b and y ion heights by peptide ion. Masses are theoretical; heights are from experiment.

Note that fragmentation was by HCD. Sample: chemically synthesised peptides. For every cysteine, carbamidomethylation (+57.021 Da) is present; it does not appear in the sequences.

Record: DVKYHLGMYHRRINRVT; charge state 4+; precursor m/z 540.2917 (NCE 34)
110.071	13	immonium H
120.066	6	y1
215.103	7	b2
322.164	2	b5++
379.735	1	y6++
468.254	6	y11+++
489.278	1	y4
505.949	13	y12+++
551.635	60	y13+++
605.990	100	y14+++
648.688	64	y15+++
701.878	9	y11++
758.420	8	y12++
826.949	2	y13++

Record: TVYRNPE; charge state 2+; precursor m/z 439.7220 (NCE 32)
201.123	9	b2
245.113	13	y2
359.156	3	y3
515.257	8	y4
520.288	4	b4
634.331	10	b5
678.321	100	y5
777.389	7	y6

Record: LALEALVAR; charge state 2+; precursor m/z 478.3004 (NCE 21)
175.119	5	y1
185.128	74	b2
246.156	13	y2
298.213	24	b3
345.224	23	y3
386.240	76	y7++
421.758	5	y8++
427.255	22	b4
458.309	36	y4
498.292	15	b5
529.346	80	y5
611.376	8	b6
658.388	80	y6
710.445	4	b7
771.472	100	y7
781.482	2	b8
842.509	28	y8

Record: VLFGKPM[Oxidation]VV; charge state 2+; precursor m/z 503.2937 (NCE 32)
118.086	6	y1
213.160	38	b2
217.155	3	y2
364.190	2	y3
453.760	2	y8++
461.243	81	y4
589.338	8	y5
646.359	35	y6
789.433	4	b7
793.428	100	y7
888.501	1	b8
906.512	11	y8

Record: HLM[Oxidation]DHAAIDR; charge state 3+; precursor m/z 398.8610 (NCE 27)
175.119	33	y1
251.150	20	b2
273.156	1	y5++
290.146	8	y2
325.639	59	b5++
341.685	19	y6++
361.158	20	b6++
396.677	11	b7++
398.186	1	b3
399.199	55	y7++
403.230	33	y3
472.716	12	y8++
474.267	100	y4
510.732	3	b9++
513.213	13	b4
529.258	20	y9++
545.304	77	y5
650.271	7	b5
682.363	4	y6
797.390	6	y7